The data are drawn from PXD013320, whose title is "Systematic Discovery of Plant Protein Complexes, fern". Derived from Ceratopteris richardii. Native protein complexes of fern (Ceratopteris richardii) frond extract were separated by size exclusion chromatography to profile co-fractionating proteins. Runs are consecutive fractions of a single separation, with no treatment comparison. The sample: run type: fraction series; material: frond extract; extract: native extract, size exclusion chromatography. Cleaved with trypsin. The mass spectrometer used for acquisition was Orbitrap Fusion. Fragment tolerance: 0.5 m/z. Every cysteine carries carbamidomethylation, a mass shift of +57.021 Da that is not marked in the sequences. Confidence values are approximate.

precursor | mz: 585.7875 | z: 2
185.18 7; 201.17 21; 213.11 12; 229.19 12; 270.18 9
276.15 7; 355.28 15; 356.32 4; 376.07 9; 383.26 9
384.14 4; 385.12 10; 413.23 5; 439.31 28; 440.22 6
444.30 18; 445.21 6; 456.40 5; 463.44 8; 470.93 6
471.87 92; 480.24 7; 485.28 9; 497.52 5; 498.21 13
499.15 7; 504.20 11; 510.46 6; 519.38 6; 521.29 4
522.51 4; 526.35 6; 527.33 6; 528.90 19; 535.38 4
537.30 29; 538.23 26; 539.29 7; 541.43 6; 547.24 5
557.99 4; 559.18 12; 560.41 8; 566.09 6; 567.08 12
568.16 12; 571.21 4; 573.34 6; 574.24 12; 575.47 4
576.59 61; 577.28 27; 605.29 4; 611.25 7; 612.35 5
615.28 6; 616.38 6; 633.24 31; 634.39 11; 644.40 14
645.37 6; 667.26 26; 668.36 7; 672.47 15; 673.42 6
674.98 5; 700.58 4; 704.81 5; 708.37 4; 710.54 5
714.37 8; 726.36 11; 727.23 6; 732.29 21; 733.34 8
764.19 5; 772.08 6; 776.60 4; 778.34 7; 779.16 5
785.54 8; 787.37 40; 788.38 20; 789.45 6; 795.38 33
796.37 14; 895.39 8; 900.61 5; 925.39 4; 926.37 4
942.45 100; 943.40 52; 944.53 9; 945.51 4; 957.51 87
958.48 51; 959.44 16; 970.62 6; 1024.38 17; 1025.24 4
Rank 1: DIFQEVYEK, 99%
Mods: none
Molecular formula: C54H79N11O18
Precursor error: -0.0 ppm
Intensity explained: 47%
Bond coverage: 7 of 8
From protein: Isocitrate dehydrogenase [NADP] (KP509_13G063700, A0A8T2TGD2)
Location: 287-295
Neutral mass: 1169.560 Da
Stretches of unproven order: D1-I2
Annotated peaks:
- a2+, 201.17
- b2+, 229.19
- y2+, 276.15
- b3+, 376.07
- y3+, 439.31
- y3+ isotope, 440.22
- y7++, 471.87
- b4+, 504.20
- y4-NH3+, 521.29
- y4+, 538.23
- y4+ isotope, 539.29
- precursor-H2O++, 576.59
- a5+, 605.29
- b5-H2O+, 615.28
- b5+, 633.24
- b5+ isotope, 634.39
- y5+, 667.26
- y5+ isotope, 668.36
- b6-H2O+, 714.37
- b6+, 732.29
- b6+ isotope, 733.34
- y6-NH3+, 778.34
- y6+, 795.38
- y6+ isotope, 796.37
- b7+, 895.39
- y7-NH3+, 925.39
- y7+, 942.45
- y7+ isotope, 943.40
- b8+, 1024.38
- b8+ isotope, 1025.24